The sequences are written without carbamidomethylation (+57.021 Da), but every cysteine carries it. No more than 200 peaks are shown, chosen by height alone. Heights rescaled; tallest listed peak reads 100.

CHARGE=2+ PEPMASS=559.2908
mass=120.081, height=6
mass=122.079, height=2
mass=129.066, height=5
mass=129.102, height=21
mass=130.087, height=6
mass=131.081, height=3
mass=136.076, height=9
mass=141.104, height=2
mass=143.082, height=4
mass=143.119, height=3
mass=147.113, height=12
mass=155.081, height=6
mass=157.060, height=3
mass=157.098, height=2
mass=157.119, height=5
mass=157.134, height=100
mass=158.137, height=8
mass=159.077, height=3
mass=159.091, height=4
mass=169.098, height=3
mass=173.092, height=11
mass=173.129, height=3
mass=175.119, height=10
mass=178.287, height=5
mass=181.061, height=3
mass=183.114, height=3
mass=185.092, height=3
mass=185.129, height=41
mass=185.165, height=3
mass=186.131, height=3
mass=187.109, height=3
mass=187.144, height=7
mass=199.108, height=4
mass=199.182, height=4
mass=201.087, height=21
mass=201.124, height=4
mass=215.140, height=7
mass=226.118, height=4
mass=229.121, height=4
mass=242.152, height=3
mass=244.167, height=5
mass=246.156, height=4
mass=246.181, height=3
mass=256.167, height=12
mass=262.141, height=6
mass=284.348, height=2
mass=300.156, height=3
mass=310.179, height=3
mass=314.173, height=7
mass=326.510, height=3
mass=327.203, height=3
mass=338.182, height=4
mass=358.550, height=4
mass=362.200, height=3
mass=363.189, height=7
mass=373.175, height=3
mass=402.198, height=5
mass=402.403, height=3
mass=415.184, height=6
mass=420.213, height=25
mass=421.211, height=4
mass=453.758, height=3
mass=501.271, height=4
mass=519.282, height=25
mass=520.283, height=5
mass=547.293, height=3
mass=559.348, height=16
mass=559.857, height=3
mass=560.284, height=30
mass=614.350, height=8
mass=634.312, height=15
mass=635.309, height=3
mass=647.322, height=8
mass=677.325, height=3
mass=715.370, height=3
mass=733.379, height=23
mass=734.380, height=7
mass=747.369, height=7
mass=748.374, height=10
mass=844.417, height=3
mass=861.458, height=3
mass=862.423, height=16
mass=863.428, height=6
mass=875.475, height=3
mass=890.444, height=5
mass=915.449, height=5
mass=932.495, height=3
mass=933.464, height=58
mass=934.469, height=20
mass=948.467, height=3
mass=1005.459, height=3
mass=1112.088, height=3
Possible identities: {"AIAEVDVGTDK": "near certain"}
Molecular formula: C47H80N12O19
Matched intensity: 65%
Cleavages seen: 9 of 10
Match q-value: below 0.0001
Protein: DNA-directed RNA polymerase II subunit GRINL1A (POLR2M, P0CAP2)
Residues: 88-98
Fragment annotation: 157.134: a2; 933.464: y9; 185.129: b2; 519.282: y5; 420.213: y4; 733.379: y7; 201.087: int. AE; 129.102: y1-H2O; 934.469: y9 iso1; 862.423: y8; 634.312: y6; 256.167: b3; 147.113: y1; 173.092: int. AE-CO; 158.137: a2 iso1; 734.380: y7 iso1; 314.173: int. IAE; 363.189: y3; 415.184: int. AEVD; 130.087: y1-NH3; 262.141: y2; 863.428: y8 iso1; 402.198: y4-H2O; 915.449: y9-H2O; 520.283: y5 iso1; 501.271: y5-H2O; 201.124: int. EV-CO; 229.121: int. EV; 159.077: int. GT; 844.417: y8-H2O; 373.175: int. DVGT; 715.370: y7-H2O; 186.131: b2 iso1; 300.156: int. AEV; 131.081: int. GT-CO; 157.098: int. VG

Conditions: Species sampled: Homo sapiens. Sample details: strain: OSU-CLL; material: cells; treatment: alkyne-tagged analog 19; time: 2 h; extract: click-chemistry biotin azide streptavidin pull-down, tryptic digest. Protease: trypsin. Acquired on Orbitrap Fusion Lumos with HCD.